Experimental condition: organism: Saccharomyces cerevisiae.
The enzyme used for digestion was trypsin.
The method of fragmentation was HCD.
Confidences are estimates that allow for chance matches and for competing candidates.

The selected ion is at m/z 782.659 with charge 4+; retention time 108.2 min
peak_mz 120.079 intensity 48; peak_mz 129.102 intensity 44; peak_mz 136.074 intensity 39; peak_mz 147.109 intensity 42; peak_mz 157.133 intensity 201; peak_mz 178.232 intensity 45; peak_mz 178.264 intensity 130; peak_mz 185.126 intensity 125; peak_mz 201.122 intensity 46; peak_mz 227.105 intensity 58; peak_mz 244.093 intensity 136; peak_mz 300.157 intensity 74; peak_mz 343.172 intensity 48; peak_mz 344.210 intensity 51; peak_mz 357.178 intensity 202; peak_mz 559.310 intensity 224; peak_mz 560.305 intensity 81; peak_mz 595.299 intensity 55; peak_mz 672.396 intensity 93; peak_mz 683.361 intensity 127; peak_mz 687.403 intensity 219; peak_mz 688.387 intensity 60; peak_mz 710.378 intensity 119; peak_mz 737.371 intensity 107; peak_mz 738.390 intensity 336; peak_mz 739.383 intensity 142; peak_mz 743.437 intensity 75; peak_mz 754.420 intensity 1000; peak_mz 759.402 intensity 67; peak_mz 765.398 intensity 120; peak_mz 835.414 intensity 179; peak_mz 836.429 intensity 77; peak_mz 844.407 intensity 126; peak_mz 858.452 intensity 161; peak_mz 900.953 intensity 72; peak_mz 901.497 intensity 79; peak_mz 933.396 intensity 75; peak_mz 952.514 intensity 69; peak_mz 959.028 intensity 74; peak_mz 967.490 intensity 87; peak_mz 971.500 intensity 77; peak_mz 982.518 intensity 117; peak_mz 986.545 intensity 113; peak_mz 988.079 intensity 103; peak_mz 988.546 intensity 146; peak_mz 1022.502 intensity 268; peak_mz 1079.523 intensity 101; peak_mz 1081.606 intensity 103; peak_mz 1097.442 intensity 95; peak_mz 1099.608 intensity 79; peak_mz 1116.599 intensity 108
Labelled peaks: 1022.502 [b19^2]; 559.310 [y5]; 357.178 [b7-17^2]; 835.414 [b16-18^2]; 858.452 [y8]; 844.407 [b16^2]; 672.396 [y6]; 743.437 [y7]; 300.157 [int(AID)]; 900.953 [b17^2]; 129.102 [y1-18]; 136.074 [immonium Y]
Rank 1: KAIDSSQTAGYHVDLTIQDLLDAIPDISK (fairly high)
Chemical formula: C137H223N35O48
Share of listed intensity explained: 24%
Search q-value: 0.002
Measured neutral mass: 3126.607 Da
Peptide ends: one end was not made by the enzyme